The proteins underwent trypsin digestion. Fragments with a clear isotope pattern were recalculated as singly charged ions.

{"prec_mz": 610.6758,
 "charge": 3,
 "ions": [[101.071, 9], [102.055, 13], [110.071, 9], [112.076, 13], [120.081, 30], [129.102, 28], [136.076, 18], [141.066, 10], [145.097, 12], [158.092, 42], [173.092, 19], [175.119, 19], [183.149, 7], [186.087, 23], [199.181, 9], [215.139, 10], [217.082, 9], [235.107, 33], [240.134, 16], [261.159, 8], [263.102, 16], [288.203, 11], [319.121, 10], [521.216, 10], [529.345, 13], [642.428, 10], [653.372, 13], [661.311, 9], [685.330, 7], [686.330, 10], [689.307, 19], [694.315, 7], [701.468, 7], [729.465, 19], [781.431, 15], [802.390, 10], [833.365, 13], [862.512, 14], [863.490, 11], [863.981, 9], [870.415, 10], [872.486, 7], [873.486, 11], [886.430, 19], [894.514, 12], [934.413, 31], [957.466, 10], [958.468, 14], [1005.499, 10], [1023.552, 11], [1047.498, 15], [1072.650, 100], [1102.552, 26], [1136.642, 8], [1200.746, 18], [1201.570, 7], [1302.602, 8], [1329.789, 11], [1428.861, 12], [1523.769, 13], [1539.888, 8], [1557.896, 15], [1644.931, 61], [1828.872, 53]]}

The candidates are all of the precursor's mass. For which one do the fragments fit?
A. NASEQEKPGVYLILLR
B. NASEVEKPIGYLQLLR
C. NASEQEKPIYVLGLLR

B.

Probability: 99%
Assigned peaks:
- y9, 1072.650
- y14, 1644.931
- a2, 158.092
- b2, 186.087
- y1, 175.119
- y10, 1200.746
- imm. Y, 136.076
- y13, 1557.896
- y7, 862.512
- y4, 529.345
- imm. E, 102.055
- y12, 1428.861
- y2, 288.203
- y11, 1329.789
- y5, 642.428
- imm. Q, 101.071
- y13-H2O, 1539.888